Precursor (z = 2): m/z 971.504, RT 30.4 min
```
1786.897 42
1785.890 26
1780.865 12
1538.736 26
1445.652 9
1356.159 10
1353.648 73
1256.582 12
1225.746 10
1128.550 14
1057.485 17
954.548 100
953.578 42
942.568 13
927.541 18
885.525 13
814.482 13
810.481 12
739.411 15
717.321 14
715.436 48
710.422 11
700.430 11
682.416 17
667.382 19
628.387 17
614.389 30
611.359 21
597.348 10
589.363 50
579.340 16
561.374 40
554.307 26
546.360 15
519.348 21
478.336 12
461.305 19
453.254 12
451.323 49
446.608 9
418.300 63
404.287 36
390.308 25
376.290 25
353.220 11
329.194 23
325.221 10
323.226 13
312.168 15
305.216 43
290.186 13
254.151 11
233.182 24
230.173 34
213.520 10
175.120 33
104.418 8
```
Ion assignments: 175.12 is y1; 329.19 is y3; 717.32 is y6; 1057.49 is y10; 1128.55 is y11; 1256.58 is y13; 1353.65 is y14; 1538.74 is y16; 404.29 is b1; 461.31 is b2; 589.36 is b3; 814.48 is b6; 885.53 is b7; 312.17 is y3-NH3; 376.29 is a1; 561.37 is a3; 254.15 is int. GPV; 305.22 is whole tag
ID: [+304.2071]-VGQPGAAGPVSPMC[+57.0215]PGR, 0.99
Monoisotopic mass: 1940.9885 Da
Share of listed intensity explained: 36%
Bond coverage: 9 of 16
From protein: Alpha-2-HS-glycoprotein (Ahsg, P29699)
Observed mass: 1940.993 Da
Stretches of unproven order: G5-A6, G8-S11, P12-C14, P15-G16

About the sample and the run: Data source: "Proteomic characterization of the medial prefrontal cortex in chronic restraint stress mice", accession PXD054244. Sample origin: Mus musculus. Protein digestion was performed with trypsin. MS used: Orbitrap Fusion Lumos.